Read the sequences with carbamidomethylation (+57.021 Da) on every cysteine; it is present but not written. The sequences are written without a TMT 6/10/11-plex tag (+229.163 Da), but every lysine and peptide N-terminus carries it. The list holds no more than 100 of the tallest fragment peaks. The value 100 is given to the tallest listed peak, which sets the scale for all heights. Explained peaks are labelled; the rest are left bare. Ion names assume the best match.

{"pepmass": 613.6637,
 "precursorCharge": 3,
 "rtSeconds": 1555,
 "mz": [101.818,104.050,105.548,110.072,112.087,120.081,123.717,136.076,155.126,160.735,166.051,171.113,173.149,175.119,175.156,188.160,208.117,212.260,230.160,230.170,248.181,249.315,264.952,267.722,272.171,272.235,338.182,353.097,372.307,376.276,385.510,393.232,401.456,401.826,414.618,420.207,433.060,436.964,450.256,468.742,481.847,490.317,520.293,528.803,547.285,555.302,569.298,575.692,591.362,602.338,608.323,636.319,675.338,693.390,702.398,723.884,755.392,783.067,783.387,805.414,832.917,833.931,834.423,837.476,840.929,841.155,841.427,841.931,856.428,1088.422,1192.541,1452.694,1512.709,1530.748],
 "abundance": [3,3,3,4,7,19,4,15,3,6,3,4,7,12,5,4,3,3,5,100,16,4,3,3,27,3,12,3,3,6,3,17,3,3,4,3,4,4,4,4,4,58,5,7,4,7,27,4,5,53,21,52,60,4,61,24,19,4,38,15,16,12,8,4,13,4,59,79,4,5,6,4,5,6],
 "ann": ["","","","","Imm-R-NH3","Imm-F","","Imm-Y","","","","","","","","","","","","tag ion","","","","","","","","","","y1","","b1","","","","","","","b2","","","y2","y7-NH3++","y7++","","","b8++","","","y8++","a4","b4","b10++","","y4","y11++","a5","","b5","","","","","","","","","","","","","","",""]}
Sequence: YGGEFPTRPDNK (confidence 99%)
Mods: only the fixed ones
From protein: Hemocyanin subunit 1 (A0A8K1X2Y2)
Location: 262-273

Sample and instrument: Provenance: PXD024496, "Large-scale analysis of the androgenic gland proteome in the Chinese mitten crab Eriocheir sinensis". The sample analysed here came from Eriocheir sinensis. Conditions of this sample: material: androgenic gland. Proteins were cut into peptides with trypsin. Peptides were fragmented with HCD and the spectra were recorded on Q Exactive HF.